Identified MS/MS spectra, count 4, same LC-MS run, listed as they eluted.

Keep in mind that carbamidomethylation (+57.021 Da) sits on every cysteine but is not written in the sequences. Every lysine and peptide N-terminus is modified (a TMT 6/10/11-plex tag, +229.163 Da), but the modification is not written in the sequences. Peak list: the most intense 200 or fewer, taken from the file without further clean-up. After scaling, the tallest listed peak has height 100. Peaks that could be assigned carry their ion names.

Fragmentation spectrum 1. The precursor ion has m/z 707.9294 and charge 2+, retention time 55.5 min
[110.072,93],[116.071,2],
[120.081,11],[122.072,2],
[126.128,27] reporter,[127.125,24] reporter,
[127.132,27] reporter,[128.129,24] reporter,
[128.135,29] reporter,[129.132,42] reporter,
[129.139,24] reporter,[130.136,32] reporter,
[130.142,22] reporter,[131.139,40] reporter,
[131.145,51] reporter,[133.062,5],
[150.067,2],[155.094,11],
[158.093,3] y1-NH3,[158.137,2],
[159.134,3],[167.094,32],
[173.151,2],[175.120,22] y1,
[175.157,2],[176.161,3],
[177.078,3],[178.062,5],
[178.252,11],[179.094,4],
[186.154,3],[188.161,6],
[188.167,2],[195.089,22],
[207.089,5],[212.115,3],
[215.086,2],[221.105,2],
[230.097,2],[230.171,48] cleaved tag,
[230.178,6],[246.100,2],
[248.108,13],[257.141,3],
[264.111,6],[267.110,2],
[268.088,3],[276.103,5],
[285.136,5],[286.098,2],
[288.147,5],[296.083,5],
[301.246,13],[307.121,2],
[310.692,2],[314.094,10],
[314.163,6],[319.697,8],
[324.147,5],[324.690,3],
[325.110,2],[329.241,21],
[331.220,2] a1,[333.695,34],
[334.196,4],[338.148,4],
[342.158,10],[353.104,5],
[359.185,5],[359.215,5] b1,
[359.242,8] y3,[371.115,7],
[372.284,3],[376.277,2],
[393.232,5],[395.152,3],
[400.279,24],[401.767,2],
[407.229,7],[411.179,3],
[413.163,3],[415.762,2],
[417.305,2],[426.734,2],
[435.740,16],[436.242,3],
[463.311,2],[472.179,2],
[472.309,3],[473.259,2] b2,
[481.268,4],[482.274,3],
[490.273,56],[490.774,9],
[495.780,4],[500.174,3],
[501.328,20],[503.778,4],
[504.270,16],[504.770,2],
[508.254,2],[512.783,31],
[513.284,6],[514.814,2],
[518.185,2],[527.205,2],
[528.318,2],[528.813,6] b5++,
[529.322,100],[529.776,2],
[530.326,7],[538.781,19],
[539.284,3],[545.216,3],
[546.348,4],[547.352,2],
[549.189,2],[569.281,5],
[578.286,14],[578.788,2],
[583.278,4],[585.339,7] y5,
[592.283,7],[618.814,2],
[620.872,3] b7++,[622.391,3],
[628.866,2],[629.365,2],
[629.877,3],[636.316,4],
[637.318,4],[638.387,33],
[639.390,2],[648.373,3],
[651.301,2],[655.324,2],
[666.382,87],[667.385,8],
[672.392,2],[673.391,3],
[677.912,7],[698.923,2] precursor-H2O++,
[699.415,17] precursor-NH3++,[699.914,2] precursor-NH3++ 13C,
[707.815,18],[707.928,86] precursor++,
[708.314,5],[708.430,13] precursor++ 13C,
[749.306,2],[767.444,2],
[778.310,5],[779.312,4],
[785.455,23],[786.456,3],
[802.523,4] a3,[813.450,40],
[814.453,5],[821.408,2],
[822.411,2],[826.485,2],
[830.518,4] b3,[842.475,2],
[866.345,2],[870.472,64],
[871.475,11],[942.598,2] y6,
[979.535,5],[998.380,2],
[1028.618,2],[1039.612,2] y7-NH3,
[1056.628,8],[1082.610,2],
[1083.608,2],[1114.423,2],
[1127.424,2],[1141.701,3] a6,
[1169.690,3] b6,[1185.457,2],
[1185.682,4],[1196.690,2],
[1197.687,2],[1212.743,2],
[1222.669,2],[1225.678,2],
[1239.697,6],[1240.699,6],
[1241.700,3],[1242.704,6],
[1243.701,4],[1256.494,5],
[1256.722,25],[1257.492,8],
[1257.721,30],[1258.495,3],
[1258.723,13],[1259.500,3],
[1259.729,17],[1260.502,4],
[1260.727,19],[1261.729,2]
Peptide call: ENKPELAR (prob. 0.85) or another sequence or form (prob. 0.15)
PTMs: only the fixed ones | Mass error: +6.8 ppm

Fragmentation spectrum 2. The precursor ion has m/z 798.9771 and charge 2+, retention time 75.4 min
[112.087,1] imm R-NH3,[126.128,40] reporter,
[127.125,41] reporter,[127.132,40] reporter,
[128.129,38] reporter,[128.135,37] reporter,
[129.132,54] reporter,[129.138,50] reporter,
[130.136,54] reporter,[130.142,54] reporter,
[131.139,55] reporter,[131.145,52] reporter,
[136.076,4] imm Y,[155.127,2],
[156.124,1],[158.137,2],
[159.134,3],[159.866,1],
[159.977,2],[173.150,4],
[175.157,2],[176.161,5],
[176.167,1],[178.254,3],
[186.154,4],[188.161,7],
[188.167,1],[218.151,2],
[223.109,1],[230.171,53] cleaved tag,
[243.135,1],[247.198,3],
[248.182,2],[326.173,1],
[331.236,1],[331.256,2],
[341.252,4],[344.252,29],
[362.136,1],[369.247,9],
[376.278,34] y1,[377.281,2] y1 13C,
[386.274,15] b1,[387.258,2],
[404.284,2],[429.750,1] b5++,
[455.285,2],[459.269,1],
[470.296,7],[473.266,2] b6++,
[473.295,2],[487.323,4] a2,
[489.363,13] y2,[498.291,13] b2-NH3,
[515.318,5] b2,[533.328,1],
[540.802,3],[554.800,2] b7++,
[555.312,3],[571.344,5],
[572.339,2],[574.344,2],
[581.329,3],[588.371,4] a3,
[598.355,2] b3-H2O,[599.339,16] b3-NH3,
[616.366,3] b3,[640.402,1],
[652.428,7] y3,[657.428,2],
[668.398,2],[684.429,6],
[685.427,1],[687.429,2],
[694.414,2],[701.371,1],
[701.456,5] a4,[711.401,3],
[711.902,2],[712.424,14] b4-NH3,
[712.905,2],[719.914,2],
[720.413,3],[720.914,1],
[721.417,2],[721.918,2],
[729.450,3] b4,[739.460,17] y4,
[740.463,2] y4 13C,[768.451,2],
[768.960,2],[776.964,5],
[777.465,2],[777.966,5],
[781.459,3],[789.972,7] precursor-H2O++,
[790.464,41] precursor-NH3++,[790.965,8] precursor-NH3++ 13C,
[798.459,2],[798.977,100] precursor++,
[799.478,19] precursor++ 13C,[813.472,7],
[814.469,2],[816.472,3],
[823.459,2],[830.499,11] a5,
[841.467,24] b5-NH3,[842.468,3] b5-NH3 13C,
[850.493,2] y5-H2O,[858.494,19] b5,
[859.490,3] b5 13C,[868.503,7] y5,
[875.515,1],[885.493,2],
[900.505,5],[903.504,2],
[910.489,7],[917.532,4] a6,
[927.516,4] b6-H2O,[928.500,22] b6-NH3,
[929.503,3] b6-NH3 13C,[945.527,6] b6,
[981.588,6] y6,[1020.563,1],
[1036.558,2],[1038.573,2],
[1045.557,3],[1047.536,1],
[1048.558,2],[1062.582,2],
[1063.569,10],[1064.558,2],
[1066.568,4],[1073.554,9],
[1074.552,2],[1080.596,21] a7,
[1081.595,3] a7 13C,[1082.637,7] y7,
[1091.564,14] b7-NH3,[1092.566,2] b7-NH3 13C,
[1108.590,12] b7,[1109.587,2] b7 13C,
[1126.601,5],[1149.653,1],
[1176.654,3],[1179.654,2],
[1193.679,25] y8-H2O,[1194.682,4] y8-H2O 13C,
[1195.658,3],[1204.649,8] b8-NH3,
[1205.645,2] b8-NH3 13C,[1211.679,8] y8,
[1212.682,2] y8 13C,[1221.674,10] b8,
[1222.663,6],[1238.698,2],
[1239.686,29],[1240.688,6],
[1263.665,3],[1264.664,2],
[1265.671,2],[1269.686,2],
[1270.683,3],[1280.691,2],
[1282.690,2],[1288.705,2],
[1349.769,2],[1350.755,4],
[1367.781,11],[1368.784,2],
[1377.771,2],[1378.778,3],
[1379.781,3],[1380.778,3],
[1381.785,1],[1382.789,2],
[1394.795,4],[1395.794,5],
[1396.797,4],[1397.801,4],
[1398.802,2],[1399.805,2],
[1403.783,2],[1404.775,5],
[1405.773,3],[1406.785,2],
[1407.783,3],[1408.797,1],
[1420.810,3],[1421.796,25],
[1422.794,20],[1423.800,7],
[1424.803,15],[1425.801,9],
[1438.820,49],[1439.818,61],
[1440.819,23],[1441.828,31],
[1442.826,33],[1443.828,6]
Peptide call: RETLESYIK (prob. 0.99)
PTMs: only the fixed ones | Mass error: +6.8 ppm

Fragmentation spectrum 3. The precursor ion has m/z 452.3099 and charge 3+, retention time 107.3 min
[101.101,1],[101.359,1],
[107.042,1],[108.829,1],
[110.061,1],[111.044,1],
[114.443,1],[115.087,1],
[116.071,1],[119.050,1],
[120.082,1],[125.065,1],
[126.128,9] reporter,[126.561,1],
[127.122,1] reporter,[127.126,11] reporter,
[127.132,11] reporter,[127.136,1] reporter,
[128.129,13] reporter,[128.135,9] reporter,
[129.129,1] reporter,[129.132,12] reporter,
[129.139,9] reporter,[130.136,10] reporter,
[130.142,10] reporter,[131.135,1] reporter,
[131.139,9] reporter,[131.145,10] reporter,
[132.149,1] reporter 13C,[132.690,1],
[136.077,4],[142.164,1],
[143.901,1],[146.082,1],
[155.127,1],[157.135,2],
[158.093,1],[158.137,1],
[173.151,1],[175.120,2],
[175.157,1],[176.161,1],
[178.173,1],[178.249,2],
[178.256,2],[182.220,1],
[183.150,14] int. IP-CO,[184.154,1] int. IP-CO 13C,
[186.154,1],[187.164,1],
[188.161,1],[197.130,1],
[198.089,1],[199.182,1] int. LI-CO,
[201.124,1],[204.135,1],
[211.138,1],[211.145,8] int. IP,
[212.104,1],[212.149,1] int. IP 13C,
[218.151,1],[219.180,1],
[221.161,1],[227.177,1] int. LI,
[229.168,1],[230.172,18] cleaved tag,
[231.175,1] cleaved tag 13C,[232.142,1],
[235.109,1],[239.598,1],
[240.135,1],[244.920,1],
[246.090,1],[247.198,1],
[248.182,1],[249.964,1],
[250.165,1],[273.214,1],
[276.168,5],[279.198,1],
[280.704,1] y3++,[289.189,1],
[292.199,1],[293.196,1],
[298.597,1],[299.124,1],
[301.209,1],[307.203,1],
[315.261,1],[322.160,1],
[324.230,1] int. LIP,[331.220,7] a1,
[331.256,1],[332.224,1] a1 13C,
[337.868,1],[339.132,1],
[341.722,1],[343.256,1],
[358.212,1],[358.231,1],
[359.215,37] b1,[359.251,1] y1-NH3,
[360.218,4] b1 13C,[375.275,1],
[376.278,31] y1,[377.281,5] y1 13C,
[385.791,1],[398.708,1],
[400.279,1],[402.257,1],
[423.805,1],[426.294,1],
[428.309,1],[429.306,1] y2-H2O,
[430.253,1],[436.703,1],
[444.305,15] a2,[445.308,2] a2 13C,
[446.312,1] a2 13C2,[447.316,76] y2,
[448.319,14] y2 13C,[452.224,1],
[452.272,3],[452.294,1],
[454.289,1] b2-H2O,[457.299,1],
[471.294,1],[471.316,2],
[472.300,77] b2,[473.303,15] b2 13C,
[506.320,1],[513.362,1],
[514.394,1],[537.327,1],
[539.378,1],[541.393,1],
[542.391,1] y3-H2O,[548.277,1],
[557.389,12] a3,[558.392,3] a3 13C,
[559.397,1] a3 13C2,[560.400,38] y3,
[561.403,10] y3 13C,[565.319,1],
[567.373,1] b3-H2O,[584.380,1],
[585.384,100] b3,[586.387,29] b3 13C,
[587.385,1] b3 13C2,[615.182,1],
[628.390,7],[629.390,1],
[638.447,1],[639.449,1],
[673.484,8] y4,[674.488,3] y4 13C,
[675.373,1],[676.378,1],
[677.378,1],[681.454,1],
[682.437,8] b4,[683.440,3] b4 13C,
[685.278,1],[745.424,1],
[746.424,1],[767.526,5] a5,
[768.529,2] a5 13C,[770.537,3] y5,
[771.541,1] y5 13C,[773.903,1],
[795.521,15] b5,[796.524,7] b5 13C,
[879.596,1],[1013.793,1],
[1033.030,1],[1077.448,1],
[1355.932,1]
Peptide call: ELIPLIAK (prob. 0.99)
PTMs: only the fixed ones | Mass error: +5.7 ppm

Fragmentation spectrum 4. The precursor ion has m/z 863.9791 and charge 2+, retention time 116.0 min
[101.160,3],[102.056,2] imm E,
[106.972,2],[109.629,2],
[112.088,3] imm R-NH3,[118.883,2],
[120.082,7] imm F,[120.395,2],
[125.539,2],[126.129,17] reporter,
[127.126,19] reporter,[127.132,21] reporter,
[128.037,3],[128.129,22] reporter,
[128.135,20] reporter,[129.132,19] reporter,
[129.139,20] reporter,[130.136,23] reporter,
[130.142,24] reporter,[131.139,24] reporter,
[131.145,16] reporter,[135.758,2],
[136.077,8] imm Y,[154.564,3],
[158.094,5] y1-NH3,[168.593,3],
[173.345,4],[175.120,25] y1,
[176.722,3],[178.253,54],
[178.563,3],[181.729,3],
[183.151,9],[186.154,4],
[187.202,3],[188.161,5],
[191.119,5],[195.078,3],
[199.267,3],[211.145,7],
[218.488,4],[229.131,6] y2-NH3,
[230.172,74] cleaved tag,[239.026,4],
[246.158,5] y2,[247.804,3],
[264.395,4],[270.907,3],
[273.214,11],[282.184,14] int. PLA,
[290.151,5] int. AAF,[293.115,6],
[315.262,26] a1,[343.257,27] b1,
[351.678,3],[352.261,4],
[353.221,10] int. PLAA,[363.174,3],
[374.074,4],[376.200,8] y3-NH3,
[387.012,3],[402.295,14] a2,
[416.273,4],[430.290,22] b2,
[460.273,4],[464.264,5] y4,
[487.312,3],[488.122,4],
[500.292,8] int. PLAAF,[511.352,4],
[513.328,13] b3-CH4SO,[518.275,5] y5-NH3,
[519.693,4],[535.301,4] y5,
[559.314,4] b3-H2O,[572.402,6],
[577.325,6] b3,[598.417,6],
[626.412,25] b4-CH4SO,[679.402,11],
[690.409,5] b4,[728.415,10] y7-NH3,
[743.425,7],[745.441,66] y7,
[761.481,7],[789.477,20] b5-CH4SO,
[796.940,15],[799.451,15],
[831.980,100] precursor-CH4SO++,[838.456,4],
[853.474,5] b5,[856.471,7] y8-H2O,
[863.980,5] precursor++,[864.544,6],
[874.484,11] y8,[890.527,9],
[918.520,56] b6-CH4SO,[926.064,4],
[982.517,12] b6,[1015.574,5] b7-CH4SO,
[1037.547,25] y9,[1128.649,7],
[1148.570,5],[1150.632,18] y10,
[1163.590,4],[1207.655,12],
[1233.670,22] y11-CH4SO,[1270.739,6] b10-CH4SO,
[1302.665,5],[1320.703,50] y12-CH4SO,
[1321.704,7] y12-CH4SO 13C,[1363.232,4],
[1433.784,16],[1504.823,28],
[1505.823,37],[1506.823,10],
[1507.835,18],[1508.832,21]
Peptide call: LSM(ox)LYEPLAAFAR (prob. 0.99)
PTMs: oxidation on M3 | Mass error: +6.4 ppm

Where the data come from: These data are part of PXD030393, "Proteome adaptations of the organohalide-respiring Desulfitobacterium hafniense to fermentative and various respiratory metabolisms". Derived from Desulfitobacterium hafniense DCB-2. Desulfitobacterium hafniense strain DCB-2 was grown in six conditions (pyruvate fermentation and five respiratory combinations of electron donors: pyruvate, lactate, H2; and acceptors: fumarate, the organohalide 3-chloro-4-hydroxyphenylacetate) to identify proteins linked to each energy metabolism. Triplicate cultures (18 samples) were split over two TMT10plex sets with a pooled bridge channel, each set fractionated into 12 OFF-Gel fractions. Proteins were proteolysed with trypsin. Recorded with HCD fragmentation (instrument: Orbitrap Fusion Lumos).